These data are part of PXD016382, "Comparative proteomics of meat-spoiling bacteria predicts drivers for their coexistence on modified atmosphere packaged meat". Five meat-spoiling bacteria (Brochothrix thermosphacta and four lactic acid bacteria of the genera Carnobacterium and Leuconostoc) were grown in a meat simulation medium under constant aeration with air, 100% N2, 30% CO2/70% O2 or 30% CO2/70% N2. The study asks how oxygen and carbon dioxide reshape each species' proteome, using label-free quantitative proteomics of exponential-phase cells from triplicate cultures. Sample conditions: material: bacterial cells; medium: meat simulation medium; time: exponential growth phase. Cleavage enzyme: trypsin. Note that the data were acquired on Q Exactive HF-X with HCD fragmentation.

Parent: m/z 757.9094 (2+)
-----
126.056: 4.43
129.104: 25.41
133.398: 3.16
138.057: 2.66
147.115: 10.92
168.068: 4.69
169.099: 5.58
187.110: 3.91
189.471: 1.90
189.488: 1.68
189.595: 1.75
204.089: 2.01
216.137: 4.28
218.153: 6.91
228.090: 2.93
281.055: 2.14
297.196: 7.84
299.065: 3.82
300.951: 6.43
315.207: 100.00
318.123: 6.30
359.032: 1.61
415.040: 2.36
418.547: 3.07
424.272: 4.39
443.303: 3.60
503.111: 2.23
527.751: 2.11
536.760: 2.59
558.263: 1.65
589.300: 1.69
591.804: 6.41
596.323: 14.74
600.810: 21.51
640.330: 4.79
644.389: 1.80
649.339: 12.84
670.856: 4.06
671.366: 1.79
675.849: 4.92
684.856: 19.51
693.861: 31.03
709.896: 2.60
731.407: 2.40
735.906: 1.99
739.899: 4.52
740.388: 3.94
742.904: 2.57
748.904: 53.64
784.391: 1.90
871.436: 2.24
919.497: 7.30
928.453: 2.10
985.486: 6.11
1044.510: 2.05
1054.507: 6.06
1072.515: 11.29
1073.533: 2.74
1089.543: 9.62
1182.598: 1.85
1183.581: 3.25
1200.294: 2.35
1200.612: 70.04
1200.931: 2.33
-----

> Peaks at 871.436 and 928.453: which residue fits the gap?
Here the gap is 57.017, a match for glycine (G) with its residue mass of 57.021.

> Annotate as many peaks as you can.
{"147.115": "y1 +K", "218.153": "y2 +A", "315.207": "y3 +P", "443.303": "y4 +K", "919.497": "y10", "424.272": "b4", "596.323": "b6 +GD", "871.436": "b9 +TSS", "928.453": "b10 +G", "985.486": "b11 +G", "1072.515": "b12 +S", "536.760": "b12²⁺", "1200.612": "b13 +K", "600.810": "b13²⁺", "649.339": "b14²⁺ +P", "684.856": "b15²⁺ +A", "129.104": "y1-H2O", "297.196": "y3-H2O", "1073.533": "y12-H2O", "1054.507": "b12-H2O", "527.751": "b12-H2O²⁺", "1182.598": "b13-H2O", "1183.581": "b13-NH3", "591.804": "b13-H2O²⁺", "640.330": "b14-H2O²⁺", "675.849": "b15-H2O²⁺", "748.904": "parent-H2O²⁺", "169.099": "int PA", "216.137": "int SK"}

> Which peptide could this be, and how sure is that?
PGIRGDTSSGGSKPAK
Posterior probability: 99%

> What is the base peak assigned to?
The peak at m/z 315.207 is the ion y3, which here means the last 3 residues (PAK), charge 1+.

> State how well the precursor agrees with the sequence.
The m/z calculates to 757.8997, so the error is +12.8 ppm.

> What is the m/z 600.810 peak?
m/z 600.810 is assigned as b13²⁺, that is, the first 13 residues (PGIRGDTSSGGSK), charge 2+.